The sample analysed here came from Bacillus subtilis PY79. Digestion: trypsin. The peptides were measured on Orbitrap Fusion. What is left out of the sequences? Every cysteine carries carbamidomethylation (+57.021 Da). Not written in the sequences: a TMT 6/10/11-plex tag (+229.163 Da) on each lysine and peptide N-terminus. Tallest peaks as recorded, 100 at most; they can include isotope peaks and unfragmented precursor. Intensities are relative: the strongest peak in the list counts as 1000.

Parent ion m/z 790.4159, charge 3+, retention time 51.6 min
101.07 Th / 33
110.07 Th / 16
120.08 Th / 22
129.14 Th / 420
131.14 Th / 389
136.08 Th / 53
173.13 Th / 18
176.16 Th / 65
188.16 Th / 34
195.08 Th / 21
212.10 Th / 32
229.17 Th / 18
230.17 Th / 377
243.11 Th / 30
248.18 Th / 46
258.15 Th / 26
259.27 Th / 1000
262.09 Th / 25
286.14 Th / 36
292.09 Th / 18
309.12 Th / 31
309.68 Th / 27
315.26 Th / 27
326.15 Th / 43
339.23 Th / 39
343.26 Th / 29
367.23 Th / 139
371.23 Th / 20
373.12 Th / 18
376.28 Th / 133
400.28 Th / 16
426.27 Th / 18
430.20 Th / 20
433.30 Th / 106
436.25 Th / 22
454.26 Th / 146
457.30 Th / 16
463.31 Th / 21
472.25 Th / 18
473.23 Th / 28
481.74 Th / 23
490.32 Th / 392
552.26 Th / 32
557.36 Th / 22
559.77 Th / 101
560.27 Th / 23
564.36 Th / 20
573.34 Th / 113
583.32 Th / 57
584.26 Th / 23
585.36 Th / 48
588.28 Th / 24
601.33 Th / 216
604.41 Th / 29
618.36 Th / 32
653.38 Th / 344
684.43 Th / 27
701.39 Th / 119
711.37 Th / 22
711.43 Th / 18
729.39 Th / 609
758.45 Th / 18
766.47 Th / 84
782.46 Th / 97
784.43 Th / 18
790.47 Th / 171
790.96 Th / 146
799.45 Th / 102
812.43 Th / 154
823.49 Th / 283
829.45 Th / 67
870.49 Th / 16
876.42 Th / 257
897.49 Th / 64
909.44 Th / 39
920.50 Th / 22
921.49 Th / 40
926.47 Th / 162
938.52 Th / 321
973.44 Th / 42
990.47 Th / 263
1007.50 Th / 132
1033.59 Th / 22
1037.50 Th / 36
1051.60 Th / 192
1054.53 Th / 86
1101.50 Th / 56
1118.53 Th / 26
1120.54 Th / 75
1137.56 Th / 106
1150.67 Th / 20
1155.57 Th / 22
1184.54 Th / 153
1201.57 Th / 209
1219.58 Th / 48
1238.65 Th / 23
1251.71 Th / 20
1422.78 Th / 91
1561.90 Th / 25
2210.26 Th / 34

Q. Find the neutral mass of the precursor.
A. 2368.226 Da, where the mass equals 3 times (m/z − 1.00728).

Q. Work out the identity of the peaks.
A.
* 376.28 = y1
* 433.30 = y2
* 490.32 = y3
* 653.38 = y4
* 766.47 = y5
* 823.49 = y6
* 938.52 = y7
* 1051.60 = y8
* 1150.67 = y9
* 1251.71 = y10
* 367.23 = b1
* 454.26 = b2
* 601.33 = b3
* 729.39 = b4
* 876.42 = b5
* 990.47 = b6
* 1118.53 = b7
* 559.77 = b7++
* 1219.58 = b8
* 920.50 = y7-H2O
* 921.49 = y7-NH3
* 1033.59 = y8-H2O
* 436.25 = b2-H2O
* 583.32 = b3-H2O
* 812.43 = b5-CH4SO
* 430.20 = b5-NH3++
* 926.47 = b6-CH4SO
* 973.44 = b6-NH3
* 1054.53 = b7-CH4SO
* 1101.50 = b7-NH3
* 1155.57 = b8-CH4SO
* 1201.57 = b8-H2O
* 339.23 = a1
* 426.27 = a2
* 573.34 = a3
* 701.39 = a4
* 243.11 = internal NQ
* 262.09 = internal M[+15.9949]N
* 286.14 = internal LDG
* 101.07 = imm(Q)
* 110.07 = imm(H)
* 120.08 = imm(F)
* 136.08 = imm(Y)
* 230.17 = whole tag
* 129.14 = tag reporter
* 131.14 = tag reporter
* 560.27 = b7++ isotope

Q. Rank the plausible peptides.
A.
#1 HSFQM[+15.9949]NQTVLDGLYGGK - 99%